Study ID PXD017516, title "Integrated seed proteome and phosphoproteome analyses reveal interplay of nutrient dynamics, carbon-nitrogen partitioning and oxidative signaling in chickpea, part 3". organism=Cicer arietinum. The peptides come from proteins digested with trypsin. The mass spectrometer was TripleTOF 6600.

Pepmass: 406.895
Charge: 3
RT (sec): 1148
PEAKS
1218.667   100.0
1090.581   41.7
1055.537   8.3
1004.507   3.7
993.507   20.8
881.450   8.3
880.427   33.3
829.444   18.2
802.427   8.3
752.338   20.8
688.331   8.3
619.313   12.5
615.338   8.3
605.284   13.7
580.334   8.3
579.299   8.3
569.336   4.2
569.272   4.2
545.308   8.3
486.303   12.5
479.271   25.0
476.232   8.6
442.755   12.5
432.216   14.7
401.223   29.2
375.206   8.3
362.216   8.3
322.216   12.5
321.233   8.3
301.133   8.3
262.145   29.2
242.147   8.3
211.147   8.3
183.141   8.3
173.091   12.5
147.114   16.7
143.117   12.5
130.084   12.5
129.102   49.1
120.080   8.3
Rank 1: KPIKFEVDDK
Est. probability: 99%
Alternative assignments: none found
Modified residues: none
Chemical formula: C56H91N13O17
Calculated mass: 1217.6656 Da
Intensity explained: 71%
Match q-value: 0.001
From protein: Chloroplast stem-loop binding protein of 41 kDa a, chloroplastic (LOC101505528, A0A1S2XVJ4)
Position in protein: 383-392
Species: Cicer arietinum
Residues whose order the peaks leave open: V7-D8
Ion assignments:
* 1218.667 = parent
* 129.102 = y1-18
* 1090.581 = y9
* 880.427 = y7
* 262.145 = y2
* 401.223 = parent-17(3+)
* 479.271 = b8(2+)
* 752.338 = y6
* 993.507 = y8
* 147.114 = y1
* 432.216 = y7-17(2+)
* 605.284 = y5
* 130.084 = y1-17
* 322.216 = b3-17
* 486.303 = int. PIKF
* 476.232 = y4
* 120.080 = imm(F)
* 321.233 = b3-18
* 1055.537 = b9-17